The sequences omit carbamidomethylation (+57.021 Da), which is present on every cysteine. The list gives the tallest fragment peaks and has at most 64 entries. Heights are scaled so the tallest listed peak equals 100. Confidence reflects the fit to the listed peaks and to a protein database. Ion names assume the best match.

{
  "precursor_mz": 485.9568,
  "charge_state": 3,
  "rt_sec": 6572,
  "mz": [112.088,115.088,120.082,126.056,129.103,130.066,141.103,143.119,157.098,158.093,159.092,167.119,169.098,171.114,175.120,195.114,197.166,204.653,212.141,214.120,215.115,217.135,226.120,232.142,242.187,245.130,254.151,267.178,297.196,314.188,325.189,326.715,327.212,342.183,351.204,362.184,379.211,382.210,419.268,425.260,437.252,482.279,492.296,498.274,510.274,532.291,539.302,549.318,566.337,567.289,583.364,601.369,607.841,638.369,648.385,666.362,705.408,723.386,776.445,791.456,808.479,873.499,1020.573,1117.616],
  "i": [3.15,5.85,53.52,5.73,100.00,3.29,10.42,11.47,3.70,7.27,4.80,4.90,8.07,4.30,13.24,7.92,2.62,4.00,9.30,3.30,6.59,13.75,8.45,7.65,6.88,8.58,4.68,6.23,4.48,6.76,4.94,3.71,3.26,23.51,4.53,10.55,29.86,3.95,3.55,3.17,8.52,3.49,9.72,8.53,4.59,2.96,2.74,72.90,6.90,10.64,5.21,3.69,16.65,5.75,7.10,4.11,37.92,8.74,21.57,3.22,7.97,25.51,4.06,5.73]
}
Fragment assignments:
- y(1), 175.120
- y(2), 232.142
- y(3), 379.211
- y(4), 492.296
- y(5), 549.318
- y(6), 648.385
- y(7), 705.408
- y(8), 776.445
- y(9), 873.499
- y(9)++, 437.252
- y(10), 1020.573
- y(11), 1117.616
- y(12)++, 607.841
- b(2), 242.187
- b(5), 583.364
- b(8), 808.479
- y(1)-NH3, 158.093
- y(2)-NH3, 215.115
- y(3)-NH3, 362.184
- y(5)-NH3, 532.291
- b(4)-NH3, 419.268
- b(5)-NH3, 566.337
- b(8)-NH3, 791.456
- int GV-CO, 129.103
- int PA-CO, 141.103
- int GL-CO, 143.119
- int GV, 157.098
- int PP-CO, 167.119
- int PA, 169.098
- int GL, 171.114
- int PP, 195.114
- int GVG, 214.120
- int PF-CO, 217.135
- int PAG, 226.120
- int PF, 245.130
- int PAGV, 325.189
- int PPF, 342.183
- int PAGVG, 382.210
- int PPFPA, 510.274
- Imm-R-NH3, 112.088
- Imm-F, 120.082
Sequences that fit: {"LKPPFPAGVGLFGR": 0.98}
PTMs: none
Chemical formula: C71H110N18O15
From protein: NADH dehydrogenase [ubiquinone] flavoprotein 1, mitochondrial (NDH51, Q59TD5)
Protein positions: 227-240
Residues whose order the peaks leave open: L1-K2

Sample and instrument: Species sampled: Candida albicans. Proteolytic enzyme: trypsin. The instrument was LTQ Orbitrap Elite, and the fragmentation method was HCD.